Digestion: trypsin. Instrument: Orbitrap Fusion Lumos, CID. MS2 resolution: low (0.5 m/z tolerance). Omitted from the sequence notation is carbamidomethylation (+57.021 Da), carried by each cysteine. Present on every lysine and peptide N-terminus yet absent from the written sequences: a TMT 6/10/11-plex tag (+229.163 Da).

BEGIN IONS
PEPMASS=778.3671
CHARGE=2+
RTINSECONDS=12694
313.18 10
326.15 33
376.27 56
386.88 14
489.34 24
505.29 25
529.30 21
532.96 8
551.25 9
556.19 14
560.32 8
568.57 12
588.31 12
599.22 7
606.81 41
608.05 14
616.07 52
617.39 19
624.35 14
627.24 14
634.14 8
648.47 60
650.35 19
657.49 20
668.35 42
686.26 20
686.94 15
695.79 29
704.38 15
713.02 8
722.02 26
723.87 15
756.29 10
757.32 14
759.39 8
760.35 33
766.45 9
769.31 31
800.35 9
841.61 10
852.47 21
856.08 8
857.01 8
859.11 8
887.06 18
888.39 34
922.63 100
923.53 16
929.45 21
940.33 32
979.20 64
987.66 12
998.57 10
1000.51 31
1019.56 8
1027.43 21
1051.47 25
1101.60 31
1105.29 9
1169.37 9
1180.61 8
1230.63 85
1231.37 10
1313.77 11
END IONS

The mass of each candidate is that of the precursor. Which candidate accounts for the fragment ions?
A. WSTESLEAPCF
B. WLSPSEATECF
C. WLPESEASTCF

Answer: B

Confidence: 99%
Fragment ions: y2 at 326.15, y4 at 556.19, y5 at 627.24, y6 at 756.29, y8 at 940.33, y9 at 1027.43, b2 at 529.30, b5 at 800.35, b6 at 929.45, b7 at 1000.51, b8 at 1101.60, b9 at 1230.63, a3 at 588.31, prec-H2O++ at 769.31